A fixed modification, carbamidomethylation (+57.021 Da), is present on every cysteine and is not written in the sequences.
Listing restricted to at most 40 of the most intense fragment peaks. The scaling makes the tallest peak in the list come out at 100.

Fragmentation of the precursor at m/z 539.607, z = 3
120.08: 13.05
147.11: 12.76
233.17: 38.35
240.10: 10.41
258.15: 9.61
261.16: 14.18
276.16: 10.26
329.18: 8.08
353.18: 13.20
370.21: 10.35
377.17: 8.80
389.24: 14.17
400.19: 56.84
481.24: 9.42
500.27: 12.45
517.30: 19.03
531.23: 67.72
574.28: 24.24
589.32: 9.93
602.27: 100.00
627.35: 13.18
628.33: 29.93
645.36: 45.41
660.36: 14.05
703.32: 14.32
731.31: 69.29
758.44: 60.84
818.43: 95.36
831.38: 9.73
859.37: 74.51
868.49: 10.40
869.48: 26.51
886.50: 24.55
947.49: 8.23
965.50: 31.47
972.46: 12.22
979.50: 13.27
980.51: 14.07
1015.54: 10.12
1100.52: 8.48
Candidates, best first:
- RNEMAEQLQQLEK	firm
Molecular formula: C66H113N21O24S
Calculated monoisotopic mass: 1615.7988 Da
Matched intensity: 63%
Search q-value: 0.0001
Order not shown by the fragments: R1-E3
Peak identities:
y_1	147.11
y_2-H2O	258.15
y_2	276.16
int(QLQ)	370.21
y_3	389.24
b_3	400.19
y_4-NH3	500.27
y_4	517.30
b_4	531.23
a_5	574.28
b_5	602.27
y_5-H2O	627.35
y_5-NH3	628.33
y_5	645.36
y_6	758.44
a_7	831.38
b_7	859.37
y_7-H2O	868.49
y_7-NH3	869.48
y_7	886.50
b_8	972.46
y_8	1015.54
b_9	1100.52

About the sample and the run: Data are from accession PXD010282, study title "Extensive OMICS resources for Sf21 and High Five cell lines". Organisms in this study: Spodoptera frugiperda and Trichoplusia ni. The sample: strain: High Five; material: cells; extract: tryptic peptides, high pH reversed-phase prefractionated; method: MaxQuant Andromeda peak list, HCD FTMS. Proteins were cut into peptides with trypsin. Note that fragments of known charge are reported as if singly charged.